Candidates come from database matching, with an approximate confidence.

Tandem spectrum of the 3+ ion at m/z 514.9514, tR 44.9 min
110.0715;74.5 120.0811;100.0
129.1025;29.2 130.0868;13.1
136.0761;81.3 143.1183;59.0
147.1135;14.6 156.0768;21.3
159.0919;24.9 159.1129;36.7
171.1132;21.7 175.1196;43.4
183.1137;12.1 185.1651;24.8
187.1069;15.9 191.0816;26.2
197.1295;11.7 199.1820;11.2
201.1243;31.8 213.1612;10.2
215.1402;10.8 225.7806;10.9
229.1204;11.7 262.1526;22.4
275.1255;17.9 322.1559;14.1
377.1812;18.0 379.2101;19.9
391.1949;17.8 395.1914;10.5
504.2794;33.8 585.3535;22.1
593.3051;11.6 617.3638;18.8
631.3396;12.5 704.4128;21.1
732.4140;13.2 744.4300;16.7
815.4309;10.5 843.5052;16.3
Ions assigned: 110.0715 imm. H; 120.0811 imm. F; 129.1025 y1-H2O+; 130.0868 y1-NH3+; 147.1135 y1+; 175.1196 b3-H2O++; 187.1069 y2-NH3+; 585.3535 b5+; 732.4140 b6+
Leading candidate: RIPFAFLEDIHGK
Chance of being right: 90%
Modifications: none; Chemical formula: C73H111N19O18; Monoisotopic mass: 1541.8354 Da; Precursor mass error: -2.0 ppm; Intensity explained: 33%; Measured neutral mass: 1541.832 Da; Order not fixed by the main ion series: R1-A5, L7-G12

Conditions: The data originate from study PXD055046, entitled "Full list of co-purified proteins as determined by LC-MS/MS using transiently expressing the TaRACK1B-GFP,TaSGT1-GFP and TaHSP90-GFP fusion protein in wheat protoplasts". The sample was prepared from Triticum aestivum. Experimental condition: material: protoplasts; genotype: transient expression of TaSGT1-GFP; treatment: bait TaSGT1-GFP; time: 16 h after transfection; extract: immunoprecipitation eluate. Proteins were cut into peptides with trypsin. The experiment used HCD for fragmentation.